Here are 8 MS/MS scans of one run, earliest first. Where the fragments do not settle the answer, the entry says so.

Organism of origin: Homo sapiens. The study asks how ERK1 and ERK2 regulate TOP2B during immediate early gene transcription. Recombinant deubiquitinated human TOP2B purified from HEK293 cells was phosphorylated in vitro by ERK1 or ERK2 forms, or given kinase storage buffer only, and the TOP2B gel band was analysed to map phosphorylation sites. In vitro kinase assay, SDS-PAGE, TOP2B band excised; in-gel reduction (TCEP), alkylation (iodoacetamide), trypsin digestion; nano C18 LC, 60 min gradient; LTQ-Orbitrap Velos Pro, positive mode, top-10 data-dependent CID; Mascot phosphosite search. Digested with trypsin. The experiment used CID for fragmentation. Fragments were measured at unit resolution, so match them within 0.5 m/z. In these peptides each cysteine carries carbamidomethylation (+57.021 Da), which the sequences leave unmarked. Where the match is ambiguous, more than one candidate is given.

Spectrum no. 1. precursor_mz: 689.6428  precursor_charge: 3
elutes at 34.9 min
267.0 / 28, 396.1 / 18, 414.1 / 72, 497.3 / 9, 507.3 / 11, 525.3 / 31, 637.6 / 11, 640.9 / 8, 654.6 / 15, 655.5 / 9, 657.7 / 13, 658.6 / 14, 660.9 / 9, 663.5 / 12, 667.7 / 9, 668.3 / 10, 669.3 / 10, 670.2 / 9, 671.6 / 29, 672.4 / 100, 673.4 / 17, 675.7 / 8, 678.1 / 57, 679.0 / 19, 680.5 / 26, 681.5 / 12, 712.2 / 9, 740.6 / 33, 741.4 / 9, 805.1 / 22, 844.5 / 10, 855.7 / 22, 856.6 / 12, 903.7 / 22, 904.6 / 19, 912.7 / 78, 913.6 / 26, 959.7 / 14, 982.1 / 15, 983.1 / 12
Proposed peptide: NENTEGSPQEDGVELEGLK with a sodium ion in place of a proton (+21.982 Da); the site is not settled (prob. 40%) or something unlisted (prob. 60%)
Measured neutral mass: 2065.907 Da
Peak identities:
b12^2+: 640.9
y12^2+: 668.3
y13^2+: 712.2
y14^2+: 740.6
y15^2+: 805.1
y8: 844.5
y16^2+: 855.7
y17^2+: 912.7
y9: 959.7

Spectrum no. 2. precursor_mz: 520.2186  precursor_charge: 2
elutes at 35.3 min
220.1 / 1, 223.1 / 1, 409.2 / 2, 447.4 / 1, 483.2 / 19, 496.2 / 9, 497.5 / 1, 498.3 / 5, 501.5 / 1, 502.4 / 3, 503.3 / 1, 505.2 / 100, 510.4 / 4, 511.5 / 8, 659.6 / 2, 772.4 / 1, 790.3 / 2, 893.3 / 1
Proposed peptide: none found
Measured neutral mass: 1038.423 Da

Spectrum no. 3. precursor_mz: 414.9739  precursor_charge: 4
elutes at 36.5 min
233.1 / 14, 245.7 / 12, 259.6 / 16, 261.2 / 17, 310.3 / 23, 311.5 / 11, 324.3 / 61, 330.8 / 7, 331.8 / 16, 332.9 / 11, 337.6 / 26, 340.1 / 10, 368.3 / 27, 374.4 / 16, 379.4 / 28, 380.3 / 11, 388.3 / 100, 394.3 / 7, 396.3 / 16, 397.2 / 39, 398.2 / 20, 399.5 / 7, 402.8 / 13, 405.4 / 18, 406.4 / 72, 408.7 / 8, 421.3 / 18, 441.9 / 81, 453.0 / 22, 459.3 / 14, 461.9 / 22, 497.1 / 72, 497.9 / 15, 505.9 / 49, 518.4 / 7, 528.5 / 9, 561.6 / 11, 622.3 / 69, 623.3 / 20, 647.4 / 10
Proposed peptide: LHGLPEQFLYGTAT(-18.01)K (prob. 45%) or LHGLPEQFLYGT(-18.01)ATK (prob. 40%) or something unlisted (prob. 15%)
Measured neutral mass: 1655.866 Da
Peak identities under the best match:
b2-H2O: 233.1
b6^2+: 324.3
y7^2+: 368.3
b7^2+: 388.3
b4: 421.3
y8^2+: 441.9
y5: 459.3
b8^2+: 461.9
y9^2+: 505.9
y6: 622.3
y6 iso1: 623.3
b6: 647.4

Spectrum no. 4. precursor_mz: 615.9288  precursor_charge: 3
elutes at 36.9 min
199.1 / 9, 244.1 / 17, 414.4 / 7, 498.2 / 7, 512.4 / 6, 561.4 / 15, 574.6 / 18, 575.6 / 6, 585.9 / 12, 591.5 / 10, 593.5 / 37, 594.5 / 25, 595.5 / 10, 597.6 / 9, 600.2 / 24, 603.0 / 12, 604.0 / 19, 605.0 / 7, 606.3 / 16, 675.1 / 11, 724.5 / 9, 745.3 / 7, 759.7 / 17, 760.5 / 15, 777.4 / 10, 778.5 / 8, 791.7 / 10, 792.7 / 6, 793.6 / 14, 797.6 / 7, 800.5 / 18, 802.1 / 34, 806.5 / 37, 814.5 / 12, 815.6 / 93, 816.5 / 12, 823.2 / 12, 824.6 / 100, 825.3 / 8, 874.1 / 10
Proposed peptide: VVEAVNSDSDSEFGIPK, carrying an iron(III) ion in place of three protons (+52.911 Da) at an undetermined site (prob. 90%)
Measured neutral mass: 1844.765 Da
Peak identities:
b2: 199.1
y2: 244.1
y4: 414.4
b5: 498.2
y5: 561.4
y10^2+: 574.6
y12^2+: 675.1
y13^2+: 724.5
b14^2+: 745.3
y14^2+: 759.7
y7: 777.4
b15^2+: 802.1
b8: 814.5
y15-H2O^2+: 815.6
y15^2+: 824.6
y16^2+: 874.1

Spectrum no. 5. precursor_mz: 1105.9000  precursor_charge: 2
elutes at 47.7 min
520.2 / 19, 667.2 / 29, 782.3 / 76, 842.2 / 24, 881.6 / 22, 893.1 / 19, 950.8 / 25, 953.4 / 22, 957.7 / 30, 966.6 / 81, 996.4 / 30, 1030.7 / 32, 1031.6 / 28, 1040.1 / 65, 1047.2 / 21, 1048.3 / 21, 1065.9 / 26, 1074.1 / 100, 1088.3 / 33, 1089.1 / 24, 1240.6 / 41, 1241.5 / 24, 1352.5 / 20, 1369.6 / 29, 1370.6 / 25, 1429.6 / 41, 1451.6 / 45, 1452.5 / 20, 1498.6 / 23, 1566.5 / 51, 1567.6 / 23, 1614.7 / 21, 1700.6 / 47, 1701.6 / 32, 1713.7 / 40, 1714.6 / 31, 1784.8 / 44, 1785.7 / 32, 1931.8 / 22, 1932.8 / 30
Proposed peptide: YFAESDEEEDDVDFAM(+15.99)FN, carrying a sodium ion in place of a proton (+21.982 Da) at an undetermined site (prob. 90%)
Measured neutral mass: 2209.785 Da
Peak identities:
y6: 782.3
b7: 842.2
y7: 881.6
b8-H2O: 953.4
y8: 996.4
y10: 1240.6
y10 iso1: 1241.5
y11-NH3: 1352.5
y11: 1369.6
y11 iso1: 1370.6
b12: 1429.6
y12: 1498.6
b13: 1566.5
b13 iso1: 1567.6
y14: 1700.6
y14 iso1: 1701.6
b14: 1713.7
b14 iso1: 1714.6
b15: 1784.8
b15 iso1: 1785.7
b16: 1931.8
b16 iso1: 1932.8

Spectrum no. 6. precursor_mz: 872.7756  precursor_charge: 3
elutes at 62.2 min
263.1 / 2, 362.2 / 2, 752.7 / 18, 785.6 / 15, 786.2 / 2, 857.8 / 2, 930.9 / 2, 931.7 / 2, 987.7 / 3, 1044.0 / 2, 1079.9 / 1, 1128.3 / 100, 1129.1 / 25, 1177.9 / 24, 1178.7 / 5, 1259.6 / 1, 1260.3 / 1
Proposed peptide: VYVPALIFGQLLTSSN(+0.98)YDDDEKK (prob. 40%) or VYVPALIFGQ(+0.98)LLTSSNYDDDEKK (prob. 40%) or something unlisted (prob. 20%)
Measured neutral mass: 2615.305 Da
Peak identities under the best match:
b2: 263.1
b3: 362.2
y21^3+: 785.6
y17^2+: 987.7
y20^2+: 1128.3
y21^2+: 1177.9

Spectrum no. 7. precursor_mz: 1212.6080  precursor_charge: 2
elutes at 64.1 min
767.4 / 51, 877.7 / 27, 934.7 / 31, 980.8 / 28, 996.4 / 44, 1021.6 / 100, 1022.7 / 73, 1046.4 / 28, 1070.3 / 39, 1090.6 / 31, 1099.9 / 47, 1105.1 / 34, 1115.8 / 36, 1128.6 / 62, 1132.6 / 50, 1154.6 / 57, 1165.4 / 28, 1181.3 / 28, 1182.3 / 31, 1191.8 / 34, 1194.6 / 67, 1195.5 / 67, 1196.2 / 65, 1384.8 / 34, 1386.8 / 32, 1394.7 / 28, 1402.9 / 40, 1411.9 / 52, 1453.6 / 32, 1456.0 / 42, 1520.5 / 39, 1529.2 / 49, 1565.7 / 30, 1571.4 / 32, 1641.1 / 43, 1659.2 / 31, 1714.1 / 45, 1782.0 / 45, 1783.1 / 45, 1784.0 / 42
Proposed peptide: GTIQELGQNQYAVSGEIFVVDR as its M+1 isotope (prob. 30%) or GTIQELGQNQ(+0.98)YAVSGEIFVVDR (prob. 5%) or GTIQELGQ(+0.98)NQYAVSGEIFVVDR (prob. 5%) or GTIQ(+0.98)ELGQNQYAVSGEIFVVDR (prob. 5%) or something unlisted (prob. 55%)
Measured neutral mass: 2423.201 Da (M+1 peak)
Peak identities under the best match:
y7: 877.7
y8: 934.7
y9: 1021.6
y9 iso1: 1022.7
y11: 1191.8
b13-H2O: 1384.8
b13: 1402.9
y16: 1782.0
y16 iso1: 1783.1

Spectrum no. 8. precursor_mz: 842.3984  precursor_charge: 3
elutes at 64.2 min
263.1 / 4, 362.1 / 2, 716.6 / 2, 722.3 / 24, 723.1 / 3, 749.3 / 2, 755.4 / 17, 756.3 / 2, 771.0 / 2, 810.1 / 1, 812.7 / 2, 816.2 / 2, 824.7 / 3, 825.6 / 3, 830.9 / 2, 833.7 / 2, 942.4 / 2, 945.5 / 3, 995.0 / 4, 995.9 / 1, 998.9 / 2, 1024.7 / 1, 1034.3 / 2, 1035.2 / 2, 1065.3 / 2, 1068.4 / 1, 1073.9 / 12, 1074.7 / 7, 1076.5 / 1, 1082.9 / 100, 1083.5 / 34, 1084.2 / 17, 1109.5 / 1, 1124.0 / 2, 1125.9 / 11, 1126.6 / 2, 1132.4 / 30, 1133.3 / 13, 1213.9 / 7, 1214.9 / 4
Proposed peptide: VYVPALIFGQLLTSSNYDDDEK and a calcium ion in place of two protons (+37.947 Da), position not fixed by the fragments (prob. 40%) or something unlisted (prob. 60%)
Measured neutral mass: 2524.173 Da
Peak identities:
b2: 263.1
y19-H2O^2+ or y19-NH3^2+: 1073.9
y19^2+: 1082.9
b20^2+: 1125.9
y20^2+: 1132.4
y21^2+: 1213.9